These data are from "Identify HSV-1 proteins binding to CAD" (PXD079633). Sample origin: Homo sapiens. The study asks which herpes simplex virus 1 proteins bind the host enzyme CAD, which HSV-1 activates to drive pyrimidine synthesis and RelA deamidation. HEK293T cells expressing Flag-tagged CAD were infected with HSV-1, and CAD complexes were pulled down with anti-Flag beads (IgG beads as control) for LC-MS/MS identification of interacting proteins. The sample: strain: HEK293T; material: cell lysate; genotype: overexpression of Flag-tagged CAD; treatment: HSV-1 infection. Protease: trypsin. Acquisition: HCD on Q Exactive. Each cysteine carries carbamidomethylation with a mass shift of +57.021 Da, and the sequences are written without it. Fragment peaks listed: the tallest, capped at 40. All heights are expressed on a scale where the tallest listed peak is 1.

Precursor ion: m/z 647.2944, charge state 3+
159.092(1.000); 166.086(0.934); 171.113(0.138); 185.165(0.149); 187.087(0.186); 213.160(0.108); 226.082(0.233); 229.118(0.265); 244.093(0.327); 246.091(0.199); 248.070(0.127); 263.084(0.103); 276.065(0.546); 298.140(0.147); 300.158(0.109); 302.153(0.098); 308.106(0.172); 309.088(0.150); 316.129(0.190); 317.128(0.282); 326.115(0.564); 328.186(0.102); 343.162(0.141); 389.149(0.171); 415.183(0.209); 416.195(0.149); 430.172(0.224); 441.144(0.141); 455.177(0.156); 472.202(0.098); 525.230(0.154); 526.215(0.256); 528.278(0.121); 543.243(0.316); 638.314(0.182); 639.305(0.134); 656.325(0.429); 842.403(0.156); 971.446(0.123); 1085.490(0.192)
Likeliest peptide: QDVEALWENMAVIDCF
Est. probability: 90%
Alternative assignments: none in contention
Mods: only the fixed ones
Elemental formula: C85H126N20O28S2
Mass error: +6.3 ppm
Bond coverage: 11 of 15
Protein match: Multifunctional protein CAD (CAD, P27708)
Organism: Homo sapiens
Neutral mass: 1938.861 Da
Order not shown by the fragments: Q1-D2, M10-I13
Ions assigned: 166.086 y1; 326.115 y2; 441.144 y3; 244.093 b2; 343.162 b3; 472.202 b4; 543.243 b5; 656.325 b6; 842.403 b7; 971.446 b8; 1085.490 b9; 308.106 y2-H2O; 226.082 b2-H2O; 455.177 b4-NH3; 525.230 b5-H2O; 526.215 b5-NH3; 638.314 b6-H2O; 639.305 b6-NH3; 171.113 int(AV); 185.165 int(VI-CO); 213.160 int(VI); 229.118 int(VE); 246.091 int(NM); 248.070 int(DC-CO); 276.065 int(DC); 302.153 int(MAV); 316.129 int(WE); 317.128 int(NMA); 328.186 int(VID); 389.149 int(IDC); 415.183 int(DVEA); 416.195 int(NMAV); 430.172 int(WEN); 159.092 imm(W)